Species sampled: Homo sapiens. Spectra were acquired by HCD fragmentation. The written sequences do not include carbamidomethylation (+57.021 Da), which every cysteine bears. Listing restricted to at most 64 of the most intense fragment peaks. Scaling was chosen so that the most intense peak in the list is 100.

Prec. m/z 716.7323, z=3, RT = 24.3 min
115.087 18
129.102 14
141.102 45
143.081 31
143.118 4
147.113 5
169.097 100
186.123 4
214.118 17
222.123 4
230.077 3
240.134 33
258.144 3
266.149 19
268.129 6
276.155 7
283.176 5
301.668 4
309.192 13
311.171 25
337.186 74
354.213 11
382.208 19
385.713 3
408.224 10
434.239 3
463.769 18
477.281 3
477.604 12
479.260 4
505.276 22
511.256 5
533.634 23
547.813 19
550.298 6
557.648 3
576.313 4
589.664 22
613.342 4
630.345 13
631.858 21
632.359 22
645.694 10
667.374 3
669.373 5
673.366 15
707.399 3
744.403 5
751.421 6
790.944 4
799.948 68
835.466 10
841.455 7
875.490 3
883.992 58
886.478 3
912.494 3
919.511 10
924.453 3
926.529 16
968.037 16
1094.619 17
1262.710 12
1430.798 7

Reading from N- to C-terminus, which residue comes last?
Lysine, K.

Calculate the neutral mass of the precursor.
A neutral mass of 2147.175 Da follows from (m/z − 1.00728) × 3.

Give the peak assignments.
147.113 is y1 +K; 276.155 is y2 +E; 630.345 is y5 +PKE; 926.529 is y8 +PAK; 463.769 is y8^2+; 1094.619 is y10 +PA; 547.813 is y10^2+; 1262.710 is y12 +PA; 631.858 is y12^2+; 667.374 is y13^2+ +A; 1430.798 is y14 +P; 751.421 is y15^2+ +A; 799.948 is y16^2+ +P; 835.466 is y17^2+ +A; 883.992 is y18^2+ +P; 919.511 is y19^2+ +A; 968.037 is y20^2+ +P; 645.694 is y20^3+; 669.373 is y21^3+ +A; 143.081 is b2 +AA; 214.118 is b3 +A; 311.171 is b4 +P; 382.208 is b5 +A; 479.260 is b6 +P; 550.298 is b7 +A; 886.478 is b11; 129.102 is y1-H2O; 258.144 is y2-H2O; 790.944 is y16-H2O^2+; 115.087 is a2; 186.123 is a3; 283.176 is a4; 354.213 is a5; 141.102 is internal AP-CO; 169.097 is internal AP; 240.134 is internal AAP; 266.149 is internal PAP; 337.186 is internal APAP; 434.239 is internal PAPAP; 505.276 is internal PAPAPA; 632.359 is y12^2+ isotope

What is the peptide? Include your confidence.
AAAPAPAPAPAPAPAPAKPKEEK
Estimated probability: 99%